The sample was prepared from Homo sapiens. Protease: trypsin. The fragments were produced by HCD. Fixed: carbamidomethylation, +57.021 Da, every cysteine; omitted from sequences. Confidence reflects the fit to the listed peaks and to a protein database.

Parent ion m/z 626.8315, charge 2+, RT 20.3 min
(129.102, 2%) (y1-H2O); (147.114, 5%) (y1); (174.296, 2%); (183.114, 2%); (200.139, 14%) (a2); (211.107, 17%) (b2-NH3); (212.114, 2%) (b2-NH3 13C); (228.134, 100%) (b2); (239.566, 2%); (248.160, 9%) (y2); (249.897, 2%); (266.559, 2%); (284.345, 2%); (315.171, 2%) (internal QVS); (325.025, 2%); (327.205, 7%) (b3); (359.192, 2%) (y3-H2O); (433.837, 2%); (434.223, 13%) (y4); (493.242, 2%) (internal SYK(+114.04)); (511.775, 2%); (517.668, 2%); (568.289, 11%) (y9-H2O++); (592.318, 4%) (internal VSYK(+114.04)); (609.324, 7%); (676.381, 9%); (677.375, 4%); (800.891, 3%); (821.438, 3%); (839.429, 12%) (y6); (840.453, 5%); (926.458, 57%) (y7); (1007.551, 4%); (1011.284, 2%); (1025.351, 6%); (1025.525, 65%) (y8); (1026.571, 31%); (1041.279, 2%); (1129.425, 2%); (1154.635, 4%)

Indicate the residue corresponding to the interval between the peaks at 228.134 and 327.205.
Subtraction gives 99.071, which matches the residue mass of valine (V) (99.068).

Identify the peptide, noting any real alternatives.
VQVSYK(+114.04)GETK
Match probability: 99%

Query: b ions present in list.
b2 and b3.

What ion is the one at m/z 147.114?
What appears at m/z 147.114 is y1, namely the last residue (K), charge 1+.

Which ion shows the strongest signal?
The peak at m/z 228.134 is assigned to b2, which represents the first 2 residues (VQ), charge 1+.

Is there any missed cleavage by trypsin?
Count: 0.